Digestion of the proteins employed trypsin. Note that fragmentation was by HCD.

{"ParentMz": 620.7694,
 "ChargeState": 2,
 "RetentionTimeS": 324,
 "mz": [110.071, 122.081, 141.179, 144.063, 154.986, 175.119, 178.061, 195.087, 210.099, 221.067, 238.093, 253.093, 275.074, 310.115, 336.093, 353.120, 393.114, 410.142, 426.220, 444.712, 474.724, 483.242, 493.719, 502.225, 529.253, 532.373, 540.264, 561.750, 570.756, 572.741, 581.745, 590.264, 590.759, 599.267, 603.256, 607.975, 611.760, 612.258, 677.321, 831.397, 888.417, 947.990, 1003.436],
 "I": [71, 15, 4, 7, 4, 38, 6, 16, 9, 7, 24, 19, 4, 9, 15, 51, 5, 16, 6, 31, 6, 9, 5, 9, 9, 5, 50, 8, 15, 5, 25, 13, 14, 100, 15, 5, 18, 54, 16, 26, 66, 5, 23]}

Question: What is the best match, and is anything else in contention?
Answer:
- [+43.0058]-GHDGPGHGGGGHR: 99%

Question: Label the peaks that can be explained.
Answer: Imm-H at 110.071, y1 at 175.119, int. GH at 195.087, a2 at 210.099, b2 at 238.093, int. HD at 253.093, int. HDG at 310.115, b3 at 353.120, b4 at 410.142, y4 at 426.220, y10 2+ at 444.712, y5 at 483.242, y11 2+ at 502.225, y6 at 540.264, y12-H2O 2+ at 561.750, y12 2+ at 570.756, prec-H2O 2+ at 611.760, prec-NH3 2+ at 612.258, y7 at 677.321, y9 at 831.397, y10 at 888.417, y11 at 1003.436

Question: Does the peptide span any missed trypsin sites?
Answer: Count: 0.

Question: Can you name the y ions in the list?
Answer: y1, y4, y5, y6, y7, y9, y10, y11 and y12.